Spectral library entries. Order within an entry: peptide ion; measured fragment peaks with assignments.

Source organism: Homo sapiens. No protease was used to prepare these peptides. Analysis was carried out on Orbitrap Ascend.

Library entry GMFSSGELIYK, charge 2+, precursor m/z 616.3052
(113.07,39)
(119.05,3)
(120.08,69) "imm(F)"
(123.04,3)
(129.10,5) "y1-H2O+"
(130.09,4) "y1-NH3+"
(135.04,3)
(136.08,47) "imm(Y)"
(147.04,4)
(147.11,4) "y1+"
(161.07,17) "a2+"
(165.05,21)
(182.08,22)
(189.07,5) "b2+"
(207.11,15) "internal-FS-CO"
(217.10,3) "internal-FS-H2O"
(233.09,2)
(234.12,13)
(235.11,8) "internal-FS"
(237.12,3)
(245.08,2)
(251.10,10)
(251.12,2)
(261.12,2)
(262.07,4)
(274.10,3) "internal-SGE"
(279.10,11)
(291.12,4)
(297.11,18)
(300.16,4) "internal-GEL"
(310.18,21) "y2+"
(336.14,5) "b3+"
(387.19,4) "internal-SGEL"
(396.22,3) "y7-H2O++"
(423.17,2) "b4+"
(423.26,8) "y3+"
(425.18,7)
(456.21,4)
(474.22,4)
(491.18,6)
(500.27,3)
(504.26,3)
(522.27,5) "y9++"
(523.23,4)
(525.24,6)
(536.35,7) "y4+"
(540.21,3)
(587.30,5)
(665.39,4) "y5+"
(722.41,31) "y6+"
(734.37,3)
(742.30,3)
(753.29,4)
(754.28,2)
(770.30,4)
(809.36,2) "b8+"
(809.44,69) "y7+"
(843.42,3)
(860.46,3)
(878.46,3) "y8-H2O+"
(896.47,100) "y8+"
(1025.53,21) "y9-H2O+"
(1043.54,92) "y9+"
(1148.04,3)
Match probability: 0.99

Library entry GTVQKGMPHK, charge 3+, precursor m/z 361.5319
(110.07,20) "imm(H)"
(113.07,12)
(116.07,12)
(117.10,4)
(120.08,5)
(129.10,72) "y1-H2O+"
(131.08,11) "a2+"
(136.08,7)
(143.08,14)
(143.12,4)
(147.11,16) "y1+"
(155.12,4)
(156.08,6)
(161.09,10)
(166.06,6)
(171.08,4)
(171.11,8)
(173.13,16)
(175.12,5)
(183.15,5)
(187.14,16)
(189.09,6)
(194.08,5)
(197.13,7)
(197.17,4)
(207.12,6)
(211.11,7)
(216.13,8)
(228.13,8)
(235.12,33)
(239.15,7)
(240.13,18) "b3-H2O+"
(253.13,8)
(259.16,21)
(266.16,10) "y2-H2O+"
(284.18,9) "y2+"
(317.17,4)
(331.68,4)
(352.20,5)
(363.21,10) "y3-H2O+"
(381.22,41) "y3+"
(423.27,8)
(438.15,4)
(551.28,10)
(569.29,30) "y5+"
(584.25,14)
(626.36,5)
(636.25,7)
(654.26,5)
(679.37,30)
(685.30,36)
(697.38,34) "y6+"
(764.35,15)
(782.35,100)
(789.41,9)
(807.41,29)
(825.44,8) "y7+"
(842.44,20)
(924.51,9) "y8+"
(955.52,21)
(985.57,12)
(1047.55,6)
(1066.60,6)
(1083.09,6)
Match probability: 0.99

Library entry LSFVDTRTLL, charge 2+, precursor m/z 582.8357
(120.08,50) "imm(F)"
(125.11,2)
(132.10,2) "y1+"
(133.09,6)
(136.08,12)
(137.06,2)
(155.12,2)
(159.11,8)
(165.05,5)
(166.09,3)
(173.13,16) "a2+"
(182.08,7)
(184.07,4)
(187.14,2) "internal-TL-CO"
(201.12,12) "b2+"
(207.11,10) "internal-SF-CO"
(215.14,3) "internal-TL"
(217.14,19)
(219.11,4)
(219.15,22) "internal-FV-CO"
(235.11,3) "internal-SF"
(245.13,8)
(245.19,2) "y2+"
(247.14,4) "internal-FV"
(257.20,2)
(267.12,2)
(283.14,4)
(293.11,4)
(330.18,26) "b3-H2O+"
(348.19,3) "b3+"
(358.21,2)
(371.05,7)
(373.19,2) "internal-DTR"
(403.23,3)
(419.27,4)
(435.24,2)
(482.26,2)
(482.77,3) "y8++"
(502.34,4) "y4+"
(503.29,3)
(563.30,3)
(573.30,2)
(603.38,61) "y5+"
(653.34,3)
(700.40,4) "y6-H2O+"
(710.36,3)
(718.41,100) "y6+"
(720.37,3)
(807.41,58)
(810.46,2)
(817.48,62) "y7+"
(833.45,5)
(853.46,3)
(869.33,5)
(892.49,4) "a8+"
(902.47,8) "b8-H2O+"
(920.49,33) "b8+"
(964.55,69) "y8+"
(977.50,8)
(1005.58,2) "a9+"
(1033.57,17) "b9+"
(1051.58,62) "y9+"
(1061.56,7)
(1083.54,17)
Match probability: 0.99